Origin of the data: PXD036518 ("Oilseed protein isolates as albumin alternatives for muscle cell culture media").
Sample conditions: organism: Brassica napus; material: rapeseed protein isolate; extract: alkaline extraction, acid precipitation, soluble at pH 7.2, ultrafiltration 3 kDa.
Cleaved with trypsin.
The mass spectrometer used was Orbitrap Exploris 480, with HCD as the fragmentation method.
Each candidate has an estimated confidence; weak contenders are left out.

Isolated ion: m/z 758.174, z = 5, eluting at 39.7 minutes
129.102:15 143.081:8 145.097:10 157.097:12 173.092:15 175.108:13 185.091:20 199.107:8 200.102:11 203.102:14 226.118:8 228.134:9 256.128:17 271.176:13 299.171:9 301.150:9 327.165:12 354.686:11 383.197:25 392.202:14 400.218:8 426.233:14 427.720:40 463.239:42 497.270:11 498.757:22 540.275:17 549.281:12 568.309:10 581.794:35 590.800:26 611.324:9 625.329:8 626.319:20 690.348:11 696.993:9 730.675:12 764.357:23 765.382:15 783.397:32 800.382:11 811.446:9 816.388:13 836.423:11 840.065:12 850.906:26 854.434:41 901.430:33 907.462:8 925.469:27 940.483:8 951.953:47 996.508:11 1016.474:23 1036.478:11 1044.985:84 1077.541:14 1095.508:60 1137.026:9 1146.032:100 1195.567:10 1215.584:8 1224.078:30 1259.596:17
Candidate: PTAGVAAGTGAAATTAAGVTTGETTTEQQHHESLGEHLR - tentative; or TPAGVAAGTGAAATTAAGVTTGETTTEQQHHESLGEHLR - doubtful
These differ by one swap of neighbours.
Ions assigned (best match):
- 611.324: y5
- 811.446: y7
- 940.483: y8
- 1077.541: y9
- 800.382: y13++
- 850.906: y14++
- 901.430: y15++
- 951.953: y16++
- 1016.474: y17++
- 1044.985: y18++
- 696.993: y18+++
- 1095.508: y19++
- 730.675: y19+++
- 1146.032: y20++
- 764.357: y20+++
- 1195.567: y21++
- 1224.078: y22++
- 816.388: y22+++
- 1259.596: y23++
- 840.065: y23+++
- 199.107: b2
- 327.165: b4
- 426.233: b5
- 497.270: b6
- 568.309: b7
- 625.329: b8
- 783.397: b10
- 854.434: b11
- 925.469: b12
- 996.508: b13
- 271.176: y2-NH3
- 1036.478: y18-NH3++
- 1137.026: y20-H2O++
- 765.382: b10-H2O
- 836.423: b11-H2O
- 907.462: b12-H2O
- 299.171: a4
- 129.102: internal-GV-CO
- 143.081: internal-AA
- 145.097: internal-TA-CO
- 157.097: internal-GV
- 173.092: internal-TA
- 175.108: internal-TT-CO
- 185.091: internal-TT-H2O
- 200.102: internal-AAG
- 203.102: internal-TT
- 228.134: internal-AGV
- 301.150: internal-AAGT